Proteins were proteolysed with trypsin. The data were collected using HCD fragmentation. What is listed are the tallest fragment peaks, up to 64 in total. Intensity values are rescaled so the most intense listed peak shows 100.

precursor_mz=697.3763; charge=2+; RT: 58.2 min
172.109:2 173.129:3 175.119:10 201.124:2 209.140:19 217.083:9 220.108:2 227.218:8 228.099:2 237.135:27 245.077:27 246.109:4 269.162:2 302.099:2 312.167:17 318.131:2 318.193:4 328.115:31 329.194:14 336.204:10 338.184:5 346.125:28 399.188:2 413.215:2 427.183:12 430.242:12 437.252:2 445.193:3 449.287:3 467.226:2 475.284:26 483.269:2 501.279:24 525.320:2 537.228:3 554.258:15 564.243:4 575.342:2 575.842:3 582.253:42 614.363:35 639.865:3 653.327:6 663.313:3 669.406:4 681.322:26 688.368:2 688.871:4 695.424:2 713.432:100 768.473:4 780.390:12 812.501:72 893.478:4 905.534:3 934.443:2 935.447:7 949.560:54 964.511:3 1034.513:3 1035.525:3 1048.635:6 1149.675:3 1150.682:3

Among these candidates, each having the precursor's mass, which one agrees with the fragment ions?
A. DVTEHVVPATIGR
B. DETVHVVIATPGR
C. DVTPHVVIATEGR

B = DETVHVVIATPGR.

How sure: secure
Peaks accounted for:
mz,ion
173.129,int. TV-CO
175.119,y1+
201.124,int. TV
209.140,int. VH-CO
217.083,a2+
237.135,int. VH
245.077,b2+
312.167,y3-NH3+
318.131,a3+
328.115,b3-H2O+
329.194,y3+
336.204,int. VHV
338.184,int. TVH
346.125,b3+
413.215,y4-NH3+
427.183,b4-H2O+
430.242,y4+
437.252,int. TVHV
445.193,b4+
449.287,int. HVVI
467.226,int. ETVH
475.284,y9++
483.269,y5-H2O+
501.279,y5+
554.258,a5+
564.243,b5-H2O+
575.342,y11++
575.842,y11++ iso1
582.253,b5+
614.363,y6+
639.865,y12++
653.327,a6+
663.313,b6-H2O+
681.322,b6+
688.368,parent-H2O++
695.424,y7-H2O+
713.432,y7+
780.390,b7+
812.501,y8+
893.478,b8+
949.560,y9+
964.511,b9+
1048.635,y10+
1149.675,y11+
1150.682,y11+ iso1